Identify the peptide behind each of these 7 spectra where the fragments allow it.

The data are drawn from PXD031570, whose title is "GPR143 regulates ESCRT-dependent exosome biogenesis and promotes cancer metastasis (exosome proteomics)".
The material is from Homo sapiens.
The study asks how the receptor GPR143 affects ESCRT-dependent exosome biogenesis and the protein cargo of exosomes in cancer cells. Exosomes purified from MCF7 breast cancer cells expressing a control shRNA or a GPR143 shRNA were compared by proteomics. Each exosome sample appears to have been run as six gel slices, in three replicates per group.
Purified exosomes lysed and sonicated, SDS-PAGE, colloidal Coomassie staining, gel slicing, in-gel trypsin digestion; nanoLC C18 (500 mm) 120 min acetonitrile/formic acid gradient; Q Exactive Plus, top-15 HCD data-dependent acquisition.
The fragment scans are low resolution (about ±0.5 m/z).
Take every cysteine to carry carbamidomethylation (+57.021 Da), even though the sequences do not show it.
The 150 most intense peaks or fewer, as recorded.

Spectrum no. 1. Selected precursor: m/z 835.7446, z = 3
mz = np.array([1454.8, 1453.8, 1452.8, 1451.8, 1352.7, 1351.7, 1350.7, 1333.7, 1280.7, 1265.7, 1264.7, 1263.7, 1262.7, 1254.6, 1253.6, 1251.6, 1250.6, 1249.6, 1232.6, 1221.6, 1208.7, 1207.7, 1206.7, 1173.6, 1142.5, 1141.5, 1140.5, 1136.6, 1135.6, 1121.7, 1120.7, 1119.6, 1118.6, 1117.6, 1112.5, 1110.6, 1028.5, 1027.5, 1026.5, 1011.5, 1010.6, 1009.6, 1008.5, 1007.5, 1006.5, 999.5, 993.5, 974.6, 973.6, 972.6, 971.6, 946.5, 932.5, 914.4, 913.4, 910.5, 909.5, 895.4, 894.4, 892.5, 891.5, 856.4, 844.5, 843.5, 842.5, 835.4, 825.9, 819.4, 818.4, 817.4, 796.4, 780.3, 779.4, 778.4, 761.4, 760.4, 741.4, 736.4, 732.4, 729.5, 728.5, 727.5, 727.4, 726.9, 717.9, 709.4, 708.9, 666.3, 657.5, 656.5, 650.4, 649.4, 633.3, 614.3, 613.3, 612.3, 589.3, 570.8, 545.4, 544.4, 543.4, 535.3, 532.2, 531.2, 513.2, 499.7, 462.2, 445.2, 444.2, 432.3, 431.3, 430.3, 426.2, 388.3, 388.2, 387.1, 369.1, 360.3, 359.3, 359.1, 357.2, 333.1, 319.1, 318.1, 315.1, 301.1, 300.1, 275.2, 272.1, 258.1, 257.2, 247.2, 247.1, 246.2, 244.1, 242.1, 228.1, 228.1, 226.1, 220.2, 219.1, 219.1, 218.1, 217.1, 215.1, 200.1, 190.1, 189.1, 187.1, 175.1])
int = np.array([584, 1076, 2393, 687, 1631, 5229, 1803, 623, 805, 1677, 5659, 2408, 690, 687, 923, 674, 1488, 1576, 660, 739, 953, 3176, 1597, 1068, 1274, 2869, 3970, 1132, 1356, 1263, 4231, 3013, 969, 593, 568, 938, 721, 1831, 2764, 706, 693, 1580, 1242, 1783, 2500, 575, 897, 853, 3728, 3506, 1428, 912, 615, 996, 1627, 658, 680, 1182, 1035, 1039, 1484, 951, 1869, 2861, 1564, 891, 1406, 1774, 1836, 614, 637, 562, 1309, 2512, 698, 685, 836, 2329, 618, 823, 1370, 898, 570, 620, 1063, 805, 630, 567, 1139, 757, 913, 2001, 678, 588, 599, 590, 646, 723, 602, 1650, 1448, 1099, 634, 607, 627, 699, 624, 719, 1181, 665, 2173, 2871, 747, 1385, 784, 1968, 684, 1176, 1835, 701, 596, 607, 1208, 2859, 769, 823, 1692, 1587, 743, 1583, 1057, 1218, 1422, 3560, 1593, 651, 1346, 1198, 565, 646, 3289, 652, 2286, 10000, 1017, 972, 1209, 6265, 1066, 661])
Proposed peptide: not identified

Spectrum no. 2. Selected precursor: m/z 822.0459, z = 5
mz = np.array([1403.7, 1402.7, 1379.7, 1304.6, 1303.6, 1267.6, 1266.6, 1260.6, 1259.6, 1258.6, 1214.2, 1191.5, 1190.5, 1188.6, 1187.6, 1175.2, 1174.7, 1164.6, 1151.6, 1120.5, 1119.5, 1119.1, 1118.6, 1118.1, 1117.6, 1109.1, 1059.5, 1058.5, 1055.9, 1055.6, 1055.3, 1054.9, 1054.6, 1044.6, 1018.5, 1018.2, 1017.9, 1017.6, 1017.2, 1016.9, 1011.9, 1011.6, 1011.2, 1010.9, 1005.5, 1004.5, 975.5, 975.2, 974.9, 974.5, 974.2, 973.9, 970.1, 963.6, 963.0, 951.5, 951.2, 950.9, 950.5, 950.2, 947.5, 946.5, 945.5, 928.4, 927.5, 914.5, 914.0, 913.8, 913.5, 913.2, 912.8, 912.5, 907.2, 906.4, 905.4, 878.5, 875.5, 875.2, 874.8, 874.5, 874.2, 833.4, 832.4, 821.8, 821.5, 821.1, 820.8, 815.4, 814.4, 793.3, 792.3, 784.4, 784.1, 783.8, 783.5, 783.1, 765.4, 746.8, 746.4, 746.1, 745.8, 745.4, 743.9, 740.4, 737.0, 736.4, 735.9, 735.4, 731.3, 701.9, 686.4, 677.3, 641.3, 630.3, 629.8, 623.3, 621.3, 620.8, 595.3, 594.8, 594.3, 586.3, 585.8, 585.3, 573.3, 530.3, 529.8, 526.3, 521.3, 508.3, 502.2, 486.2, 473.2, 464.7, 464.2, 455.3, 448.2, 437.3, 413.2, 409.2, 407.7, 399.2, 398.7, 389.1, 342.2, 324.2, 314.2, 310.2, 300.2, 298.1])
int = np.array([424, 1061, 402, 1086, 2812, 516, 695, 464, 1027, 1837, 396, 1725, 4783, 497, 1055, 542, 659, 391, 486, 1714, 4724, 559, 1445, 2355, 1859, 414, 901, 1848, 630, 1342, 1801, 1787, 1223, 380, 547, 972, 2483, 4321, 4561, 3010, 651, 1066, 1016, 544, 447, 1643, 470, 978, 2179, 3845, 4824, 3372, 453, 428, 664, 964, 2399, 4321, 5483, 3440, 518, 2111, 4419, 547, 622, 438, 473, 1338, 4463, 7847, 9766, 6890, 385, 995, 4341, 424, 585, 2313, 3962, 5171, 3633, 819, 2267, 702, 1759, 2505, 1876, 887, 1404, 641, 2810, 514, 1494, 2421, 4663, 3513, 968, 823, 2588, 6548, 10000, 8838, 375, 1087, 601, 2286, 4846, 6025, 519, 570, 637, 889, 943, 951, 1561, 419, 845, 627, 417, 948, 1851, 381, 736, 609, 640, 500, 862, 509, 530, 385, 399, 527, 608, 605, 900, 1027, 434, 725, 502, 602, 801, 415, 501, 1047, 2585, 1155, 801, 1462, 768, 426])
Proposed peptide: unknown

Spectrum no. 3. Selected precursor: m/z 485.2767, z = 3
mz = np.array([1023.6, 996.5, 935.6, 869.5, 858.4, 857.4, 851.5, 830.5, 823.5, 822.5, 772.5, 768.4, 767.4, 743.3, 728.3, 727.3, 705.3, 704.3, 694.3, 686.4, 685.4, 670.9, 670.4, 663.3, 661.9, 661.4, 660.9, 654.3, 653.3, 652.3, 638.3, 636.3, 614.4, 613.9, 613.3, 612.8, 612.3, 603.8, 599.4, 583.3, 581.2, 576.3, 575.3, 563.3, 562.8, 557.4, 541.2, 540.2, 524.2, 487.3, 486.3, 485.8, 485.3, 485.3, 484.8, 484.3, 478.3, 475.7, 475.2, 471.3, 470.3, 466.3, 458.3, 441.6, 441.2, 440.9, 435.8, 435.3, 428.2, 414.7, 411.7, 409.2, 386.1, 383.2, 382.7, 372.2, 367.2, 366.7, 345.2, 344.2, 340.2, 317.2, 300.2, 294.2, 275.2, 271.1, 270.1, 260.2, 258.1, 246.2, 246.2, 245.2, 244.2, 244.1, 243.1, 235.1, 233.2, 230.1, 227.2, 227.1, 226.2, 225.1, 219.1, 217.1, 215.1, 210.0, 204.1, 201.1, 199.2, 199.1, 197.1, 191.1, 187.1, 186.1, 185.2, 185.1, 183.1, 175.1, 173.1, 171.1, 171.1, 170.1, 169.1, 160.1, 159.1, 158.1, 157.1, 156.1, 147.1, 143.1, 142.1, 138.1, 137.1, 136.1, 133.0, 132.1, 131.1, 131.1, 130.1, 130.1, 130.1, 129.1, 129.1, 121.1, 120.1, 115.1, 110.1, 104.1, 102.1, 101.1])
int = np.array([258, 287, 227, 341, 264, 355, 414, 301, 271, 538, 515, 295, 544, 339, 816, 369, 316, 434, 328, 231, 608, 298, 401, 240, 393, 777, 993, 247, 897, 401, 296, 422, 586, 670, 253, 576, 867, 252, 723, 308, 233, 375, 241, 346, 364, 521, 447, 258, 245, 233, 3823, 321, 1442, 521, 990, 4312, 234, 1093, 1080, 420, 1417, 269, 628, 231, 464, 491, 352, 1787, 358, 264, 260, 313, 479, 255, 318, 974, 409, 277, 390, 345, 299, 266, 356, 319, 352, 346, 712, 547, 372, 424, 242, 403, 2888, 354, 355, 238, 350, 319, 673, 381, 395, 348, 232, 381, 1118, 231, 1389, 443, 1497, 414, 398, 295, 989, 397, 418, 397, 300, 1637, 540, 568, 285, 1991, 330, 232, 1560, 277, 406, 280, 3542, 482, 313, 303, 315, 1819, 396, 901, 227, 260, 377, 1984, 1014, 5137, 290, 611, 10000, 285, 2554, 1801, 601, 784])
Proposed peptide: MAKT[Phospho]SAGLKLILK (80%); MAKTS[Phospho]AGLKLILK (15%)
Organism: Homo sapiens
Ions assigned (first sequence):
* 147.1 = y_1 +K
* 260.2 = y_2 +L
* 187.1 = y_3^2 +I
* 614.4 = y_5 +KL
* 727.3 = b_7
* 129.1 = y_1-H2O
* 372.2 = b_8-H3PO4^2
* 475.7 = b_9-H2O^2
* 175.1 = a_2
* 104.1 = imm M

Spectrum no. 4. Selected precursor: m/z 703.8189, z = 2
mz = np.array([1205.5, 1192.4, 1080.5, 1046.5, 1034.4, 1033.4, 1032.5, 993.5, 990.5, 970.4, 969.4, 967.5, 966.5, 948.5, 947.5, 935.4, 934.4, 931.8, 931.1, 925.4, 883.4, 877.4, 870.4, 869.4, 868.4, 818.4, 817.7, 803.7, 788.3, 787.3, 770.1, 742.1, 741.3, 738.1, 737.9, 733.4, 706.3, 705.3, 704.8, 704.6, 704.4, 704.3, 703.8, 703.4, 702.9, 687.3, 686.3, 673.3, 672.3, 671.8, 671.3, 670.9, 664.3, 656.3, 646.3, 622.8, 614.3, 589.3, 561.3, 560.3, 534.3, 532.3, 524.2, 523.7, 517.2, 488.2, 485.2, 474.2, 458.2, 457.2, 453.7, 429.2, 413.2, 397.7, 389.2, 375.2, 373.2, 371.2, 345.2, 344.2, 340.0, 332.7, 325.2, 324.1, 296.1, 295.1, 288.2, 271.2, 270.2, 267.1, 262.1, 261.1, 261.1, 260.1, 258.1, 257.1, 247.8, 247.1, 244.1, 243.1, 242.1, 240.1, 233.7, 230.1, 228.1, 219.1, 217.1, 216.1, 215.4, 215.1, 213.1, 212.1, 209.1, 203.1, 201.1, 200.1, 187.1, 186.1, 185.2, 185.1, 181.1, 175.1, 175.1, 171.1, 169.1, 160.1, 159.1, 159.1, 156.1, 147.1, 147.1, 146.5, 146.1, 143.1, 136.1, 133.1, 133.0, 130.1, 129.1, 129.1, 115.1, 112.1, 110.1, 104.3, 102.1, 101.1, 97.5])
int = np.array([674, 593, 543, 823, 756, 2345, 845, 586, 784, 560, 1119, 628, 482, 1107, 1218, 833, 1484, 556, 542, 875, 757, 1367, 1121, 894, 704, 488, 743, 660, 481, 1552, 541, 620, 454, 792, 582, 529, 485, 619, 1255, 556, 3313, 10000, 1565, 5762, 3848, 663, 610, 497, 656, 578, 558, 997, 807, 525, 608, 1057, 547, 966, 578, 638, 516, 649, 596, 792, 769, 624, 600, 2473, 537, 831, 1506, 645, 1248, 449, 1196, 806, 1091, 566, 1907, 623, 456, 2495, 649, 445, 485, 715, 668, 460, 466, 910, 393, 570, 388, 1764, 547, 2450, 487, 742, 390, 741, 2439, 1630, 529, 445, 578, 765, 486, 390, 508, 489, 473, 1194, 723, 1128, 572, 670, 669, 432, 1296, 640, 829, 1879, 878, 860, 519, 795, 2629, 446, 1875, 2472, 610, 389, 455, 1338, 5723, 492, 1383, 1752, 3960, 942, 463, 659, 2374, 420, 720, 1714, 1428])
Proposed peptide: unidentified

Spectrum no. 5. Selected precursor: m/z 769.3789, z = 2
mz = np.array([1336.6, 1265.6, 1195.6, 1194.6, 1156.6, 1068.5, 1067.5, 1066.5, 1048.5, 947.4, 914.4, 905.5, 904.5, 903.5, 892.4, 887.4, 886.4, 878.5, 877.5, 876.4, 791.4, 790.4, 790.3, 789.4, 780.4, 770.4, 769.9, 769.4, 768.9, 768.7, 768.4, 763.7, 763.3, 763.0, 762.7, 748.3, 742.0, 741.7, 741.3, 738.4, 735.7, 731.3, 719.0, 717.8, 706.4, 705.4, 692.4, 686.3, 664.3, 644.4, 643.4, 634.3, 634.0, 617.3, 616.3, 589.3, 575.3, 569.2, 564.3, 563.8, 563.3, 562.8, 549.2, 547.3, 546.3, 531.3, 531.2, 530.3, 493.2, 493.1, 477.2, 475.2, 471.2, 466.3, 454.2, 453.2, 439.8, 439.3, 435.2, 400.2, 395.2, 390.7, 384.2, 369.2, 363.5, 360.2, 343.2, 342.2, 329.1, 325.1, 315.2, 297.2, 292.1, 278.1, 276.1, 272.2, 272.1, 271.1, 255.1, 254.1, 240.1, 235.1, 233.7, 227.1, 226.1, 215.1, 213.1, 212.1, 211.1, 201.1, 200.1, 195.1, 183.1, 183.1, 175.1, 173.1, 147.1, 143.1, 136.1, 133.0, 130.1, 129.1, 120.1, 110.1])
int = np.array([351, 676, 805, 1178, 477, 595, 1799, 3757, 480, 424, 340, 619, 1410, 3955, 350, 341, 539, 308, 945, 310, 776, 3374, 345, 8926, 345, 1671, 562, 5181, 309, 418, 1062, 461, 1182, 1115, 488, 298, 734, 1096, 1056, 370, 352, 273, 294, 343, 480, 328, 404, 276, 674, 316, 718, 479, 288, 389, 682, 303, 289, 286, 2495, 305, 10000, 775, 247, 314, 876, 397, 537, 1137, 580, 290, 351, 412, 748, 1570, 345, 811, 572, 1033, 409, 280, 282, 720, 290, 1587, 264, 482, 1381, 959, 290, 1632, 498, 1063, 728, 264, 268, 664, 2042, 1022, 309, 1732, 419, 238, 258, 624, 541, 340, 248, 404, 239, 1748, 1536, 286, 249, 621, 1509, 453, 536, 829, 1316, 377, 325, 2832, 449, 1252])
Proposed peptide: no reliable match

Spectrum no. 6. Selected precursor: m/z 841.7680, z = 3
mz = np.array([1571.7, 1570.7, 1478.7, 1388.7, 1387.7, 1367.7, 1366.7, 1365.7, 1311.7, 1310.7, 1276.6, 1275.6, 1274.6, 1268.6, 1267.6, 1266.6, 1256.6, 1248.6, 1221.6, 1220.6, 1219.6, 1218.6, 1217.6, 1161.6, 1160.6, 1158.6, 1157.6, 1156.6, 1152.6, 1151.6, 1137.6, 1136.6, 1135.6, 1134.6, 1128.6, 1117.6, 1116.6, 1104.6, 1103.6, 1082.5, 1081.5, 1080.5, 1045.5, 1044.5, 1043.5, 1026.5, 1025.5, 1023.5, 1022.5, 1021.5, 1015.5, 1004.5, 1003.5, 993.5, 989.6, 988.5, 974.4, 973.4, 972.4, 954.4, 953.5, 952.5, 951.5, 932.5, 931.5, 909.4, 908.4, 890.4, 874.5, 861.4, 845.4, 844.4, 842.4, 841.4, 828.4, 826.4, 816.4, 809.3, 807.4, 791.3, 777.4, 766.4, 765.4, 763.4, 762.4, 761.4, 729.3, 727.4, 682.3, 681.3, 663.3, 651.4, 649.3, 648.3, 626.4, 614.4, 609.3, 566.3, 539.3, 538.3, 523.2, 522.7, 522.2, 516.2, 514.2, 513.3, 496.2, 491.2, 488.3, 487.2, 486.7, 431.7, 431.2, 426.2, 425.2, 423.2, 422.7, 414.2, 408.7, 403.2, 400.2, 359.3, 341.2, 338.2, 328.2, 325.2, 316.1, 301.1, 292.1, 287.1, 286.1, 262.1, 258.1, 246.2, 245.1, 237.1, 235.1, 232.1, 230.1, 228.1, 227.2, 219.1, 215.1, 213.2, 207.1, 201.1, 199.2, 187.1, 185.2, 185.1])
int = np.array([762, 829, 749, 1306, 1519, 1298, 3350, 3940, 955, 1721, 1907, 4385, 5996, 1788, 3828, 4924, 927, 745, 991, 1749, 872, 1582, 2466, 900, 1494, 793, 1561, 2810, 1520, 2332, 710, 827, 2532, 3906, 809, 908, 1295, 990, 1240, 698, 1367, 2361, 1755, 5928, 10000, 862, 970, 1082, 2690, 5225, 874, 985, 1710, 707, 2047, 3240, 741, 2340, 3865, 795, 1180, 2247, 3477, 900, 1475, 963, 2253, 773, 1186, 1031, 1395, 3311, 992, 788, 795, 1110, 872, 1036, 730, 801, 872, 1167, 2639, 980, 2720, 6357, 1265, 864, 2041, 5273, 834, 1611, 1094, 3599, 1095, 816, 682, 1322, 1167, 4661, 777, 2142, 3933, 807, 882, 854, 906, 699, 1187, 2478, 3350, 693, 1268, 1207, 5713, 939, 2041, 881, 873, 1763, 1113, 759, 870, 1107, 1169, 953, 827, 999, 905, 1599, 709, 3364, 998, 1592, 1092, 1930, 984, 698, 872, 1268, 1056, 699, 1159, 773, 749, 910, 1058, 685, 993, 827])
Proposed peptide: no confident match

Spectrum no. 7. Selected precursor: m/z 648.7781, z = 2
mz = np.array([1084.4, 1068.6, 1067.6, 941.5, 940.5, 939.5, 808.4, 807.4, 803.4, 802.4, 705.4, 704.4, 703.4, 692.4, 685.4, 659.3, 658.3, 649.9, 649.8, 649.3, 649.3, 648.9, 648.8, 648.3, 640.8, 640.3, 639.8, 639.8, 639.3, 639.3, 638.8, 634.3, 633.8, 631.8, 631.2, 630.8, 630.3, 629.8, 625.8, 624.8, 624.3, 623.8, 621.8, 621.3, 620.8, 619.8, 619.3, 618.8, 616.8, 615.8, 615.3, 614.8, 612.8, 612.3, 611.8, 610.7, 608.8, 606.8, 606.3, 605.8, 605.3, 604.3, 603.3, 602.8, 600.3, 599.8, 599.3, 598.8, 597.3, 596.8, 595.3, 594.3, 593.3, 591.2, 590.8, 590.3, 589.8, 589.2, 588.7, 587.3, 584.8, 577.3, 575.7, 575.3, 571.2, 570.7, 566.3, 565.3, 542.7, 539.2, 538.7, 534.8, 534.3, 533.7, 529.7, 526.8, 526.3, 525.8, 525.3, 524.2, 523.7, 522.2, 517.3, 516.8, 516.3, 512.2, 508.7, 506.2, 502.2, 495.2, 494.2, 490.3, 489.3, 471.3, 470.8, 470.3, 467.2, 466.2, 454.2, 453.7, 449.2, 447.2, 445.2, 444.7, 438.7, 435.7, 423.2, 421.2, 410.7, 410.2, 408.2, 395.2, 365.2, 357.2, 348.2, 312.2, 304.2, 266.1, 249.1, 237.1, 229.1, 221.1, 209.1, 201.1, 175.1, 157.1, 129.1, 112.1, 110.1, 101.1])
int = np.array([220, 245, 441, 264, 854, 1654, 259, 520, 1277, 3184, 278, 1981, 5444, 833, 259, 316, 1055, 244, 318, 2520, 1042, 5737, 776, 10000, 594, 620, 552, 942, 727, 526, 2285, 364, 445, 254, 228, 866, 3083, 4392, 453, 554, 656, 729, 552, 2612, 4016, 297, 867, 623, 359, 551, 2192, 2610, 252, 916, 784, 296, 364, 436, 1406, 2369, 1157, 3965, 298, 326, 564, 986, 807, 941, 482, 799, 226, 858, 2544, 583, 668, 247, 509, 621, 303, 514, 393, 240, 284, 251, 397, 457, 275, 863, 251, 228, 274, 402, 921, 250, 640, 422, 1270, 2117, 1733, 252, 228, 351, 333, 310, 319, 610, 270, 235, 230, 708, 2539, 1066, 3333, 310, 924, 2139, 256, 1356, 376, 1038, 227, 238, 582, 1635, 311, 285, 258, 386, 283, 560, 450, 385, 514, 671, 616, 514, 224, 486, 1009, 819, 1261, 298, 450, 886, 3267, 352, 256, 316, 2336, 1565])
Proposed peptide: no reliable match